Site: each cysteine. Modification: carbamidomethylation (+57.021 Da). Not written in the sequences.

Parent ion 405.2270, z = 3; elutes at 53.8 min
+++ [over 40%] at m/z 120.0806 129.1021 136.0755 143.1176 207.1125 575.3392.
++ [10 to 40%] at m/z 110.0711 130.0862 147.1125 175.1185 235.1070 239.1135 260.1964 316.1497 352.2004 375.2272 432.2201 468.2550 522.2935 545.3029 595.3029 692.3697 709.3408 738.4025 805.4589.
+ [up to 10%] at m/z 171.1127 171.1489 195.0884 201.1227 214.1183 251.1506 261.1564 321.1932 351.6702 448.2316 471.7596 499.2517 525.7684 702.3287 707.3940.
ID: GLTHIFLGNNK
Reliability: 99%
Alternative assignments: n/a
Modifications: none | Matched intensity: 39% | Cleavages seen: 8 of 10 | Precursor neutral mass: 1212.659 Da
Assignments: y1 (147.1125); y2 (261.1564); y4 (432.2201); y5 (545.3029); y6 (692.3697); y7 (805.4589); y8²⁺ (471.7596); b2 (171.1127); y1-H2O (129.1021); y1-NH3 (130.0862); b9-H2O²⁺ (468.2550); b10-NH3²⁺ (525.7684); a2 (143.1176); imm H (110.0711); imm F (120.0806)

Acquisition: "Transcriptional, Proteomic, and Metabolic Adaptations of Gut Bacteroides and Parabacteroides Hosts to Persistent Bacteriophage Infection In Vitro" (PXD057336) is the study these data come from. Proteins were digested with trypsin. Mass spectrometer Orbitrap Exploris 480, fragmentation HCD.